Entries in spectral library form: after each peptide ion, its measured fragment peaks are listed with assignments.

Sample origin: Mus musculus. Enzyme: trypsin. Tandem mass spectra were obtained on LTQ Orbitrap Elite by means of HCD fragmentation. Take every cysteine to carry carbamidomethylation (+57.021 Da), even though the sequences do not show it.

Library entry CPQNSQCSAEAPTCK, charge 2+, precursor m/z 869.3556
129.102 : 26 "y1-H2O"
133.043 : 11 "a1"
147.112 : 9 "y1"
167.081 : 6
175.119 : 13
178.272 : 6
178.292 : 32
213.069 : 6
226.118 : 15 "int PQ"
230.095 : 9 "a2"
240.080 : 6 "b2-H2O"
241.063 : 9
243.108 : 5 "int QN"
248.114 : 10
249.098 : 16
258.090 : 12 "b2"
266.124 : 5
307.143 : 31 "y2"
340.163 : 5 "int PQN"
369.122 : 8 "b3-NH3"
386.149 : 33 "b3"
408.191 : 10 "y3"
474.211 : 7
483.166 : 6 "b4-NH3"
487.233 : 17 "y4-H2O"
500.189 : 9 "b4"
505.244 : 100 "y4"
527.769 : 5
555.267 : 5
570.198 : 7 "b5-NH3"
576.283 : 45 "y5"
587.222 : 8 "b5"
624.825 : 29
698.255 : 5 "b6-NH3"
705.325 : 12 "y6"
715.303 : 5
731.801 : 5 "y13-H2O^2"
737.378 : 7
776.361 : 17 "y7"
789.341 : 9 "y14^2"
808.410 : 5
817.408 : 6
831.408 : 6
836.746 : 18
837.079 : 15
837.738 : 5
852.447 : 6
860.354 : 15 "prec-H2O^2"
860.860 : 21 "prec-H2O^2 iso1"
861.407 : 17
863.399 : 20 "y8"
863.738 : 7
1004.477 : 6
1023.425 : 16 "y9"
1134.444 : 5 "y10-NH3"
1151.532 : 8
1152.494 : 7
1216.442 : 7 "b11-NH3"
1238.511 : 17 "y11"
1248.640 : 25
1352.553 : 12 "y12"
1353.553 : 12 "y12 iso1"
1463.581 : 6 "y13-NH3"
1473.749 : 23
ID confidence: 99%

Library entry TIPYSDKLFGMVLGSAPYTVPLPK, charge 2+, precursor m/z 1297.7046
129.102 : 15 "y1-H2O"
147.113 : 5 "y1"
175.119 : 4
178.284 : 35
187.144 : 13 "a2"
215.139 : 9 "b2"
226.155 : 12 "y2-H2O"
233.098 : 4
233.128 : 8 "int PY-CO"
244.166 : 88 "y2"
261.124 : 11 "int PY"
312.192 : 5 "b3"
344.161 : 12 "int PYT-H2O"
348.156 : 9 "int PYS"
362.171 : 7 "int PYT"
443.228 : 5
454.302 : 100 "y4"
461.239 : 4 "int IPYS"
463.183 : 19 "int PYSD"
553.370 : 9 "y5"
582.361 : 7
591.278 : 33 "int PYSDK"
654.414 : 6 "y6"
686.349 : 11
704.360 : 20 "int PYSDKL"
771.389 : 4
805.415 : 5 "b7"
851.428 : 18
900.483 : 11 "b8-H2O"
908.450 : 8
914.531 : 30 "y8"
918.489 : 18 "b8"
932.483 : 6
960.049 : 7
985.567 : 10 "y9"
1039.488 : 16
1065.559 : 10 "b9"
1072.600 : 6 "y10"
1086.012 : 9
1129.620 : 28 "y11"
1138.563 : 12
1190.629 : 31 "y22^2"
1191.131 : 52 "y22^2 iso1"
1206.615 : 5
1242.694 : 19 "y12"
1251.640 : 13
1252.628 : 8
1253.616 : 6 "b11"
1265.612 : 4
1288.686 : 5 "prec-H2O^2"
1289.172 : 8 "prec-NH3^2"
1341.771 : 13 "y13"
1352.673 : 6 "b12"
1449.725 : 4
1465.773 : 7 "b13"
1466.740 : 11
1472.792 : 6 "y14"
1529.828 : 20 "y15"
1531.801 : 5
1662.825 : 4 "b16-H2O"
1676.892 : 19 "y16"
1681.820 : 4
1789.975 : 7 "y17"
1926.941 : 6
ID confidence: 99%

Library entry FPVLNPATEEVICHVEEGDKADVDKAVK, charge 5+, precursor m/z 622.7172
120.081 : 16 "imm F"
129.102 : 24 "y1-H2O"
130.086 : 5 "y1-NH3"
136.076 : 5
147.113 : 11 "y1"
169.133 : 8 "int PV-CO"
178.293 : 17
185.165 : 6 "int VL-CO"
197.128 : 7 "int PV"
201.123 : 6 "int EV-CO"
203.102 : 14 "int TE-CO"
213.159 : 6 "int VL"
217.134 : 7 "a2"
229.118 : 5 "int EV"
231.097 : 16 "int TE"
245.128 : 7 "b2"
246.180 : 6 "y2"
310.212 : 5 "int PVL"
317.218 : 5 "y3"
344.196 : 6 "b3"
360.141 : 12 "int TEE"
424.255 : 11 "int PVLN"
445.314 : 9 "y4"
459.209 : 5 "int TEEV"
487.288 : 7 "y9^2"
543.326 : 5 "a5"
554.296 : 6 "b5-NH3"
571.324 : 100 "b5"
573.322 : 12
586.298 : 8
589.701 : 8
589.901 : 14
590.102 : 17
590.303 : 8
600.624 : 12 "y16^3"
619.108 : 6 "prec-H2O^5"
619.315 : 10 "prec-NH3^5"
619.519 : 6 "prec-NH3^5 iso1"
619.716 : 5 "prec-NH3^5 iso2"
631.312 : 9
637.834 : 6 "y12^2"
638.322 : 16 "y17^3"
671.342 : 11 "y18^3"
702.354 : 10 "y13^2"
708.352 : 9
714.356 : 12 "y19^3"
739.413 : 6 "b7"
751.369 : 5
751.702 : 9
752.384 : 11
757.375 : 8 "y20^3"
774.434 : 9 "y7"
785.050 : 6
785.383 : 10
791.053 : 27 "y21^3"
820.417 : 14 "y15^2"
832.943 : 5
841.078 : 8
841.413 : 15
845.472 : 9 "y8"
900.435 : 20 "y16^2"
956.976 : 20 "y17^2"
1006.513 : 7 "y18^2"
1071.023 : 7 "y19^2"
ID confidence: 99%

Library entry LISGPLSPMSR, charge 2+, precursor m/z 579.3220
120.080 : 16
129.102 : 57
130.086 : 6
133.043 : 6
136.075 : 21
144.076 : 6
147.112 : 12
159.091 : 6
169.133 : 7
172.071 : 16
175.119 : 22 "y1"
178.282 : 22
183.149 : 6
199.108 : 6
199.180 : 69 "a2"
200.138 : 6
201.123 : 5
227.175 : 22 "b2"
230.096 : 8
234.145 : 6
239.113 : 7
240.134 : 5
286.085 : 7
303.112 : 39
327.202 : 5
355.201 : 5
394.212 : 14 "y7^2"
442.279 : 14
485.772 : 5
490.244 : 22 "y4"
498.817 : 14
529.308 : 47
547.285 : 6
570.302 : 5
573.656 : 12
573.993 : 7
577.277 : 20 "y5"
612.282 : 5
623.275 : 5
628.375 : 22
690.363 : 5 "y6"
693.395 : 5
702.453 : 5
703.453 : 8
725.396 : 6
732.409 : 5
742.419 : 47
749.932 : 6
753.392 : 6
755.365 : 6
771.393 : 5
787.413 : 16 "y7"
800.471 : 7
805.444 : 6
812.385 : 5
819.912 : 6
844.436 : 17 "y8"
855.503 : 42
881.436 : 5
898.578 : 8
899.573 : 19
900.595 : 7
913.458 : 5 "y9-H2O"
931.466 : 100 "y9"
ID confidence: 99%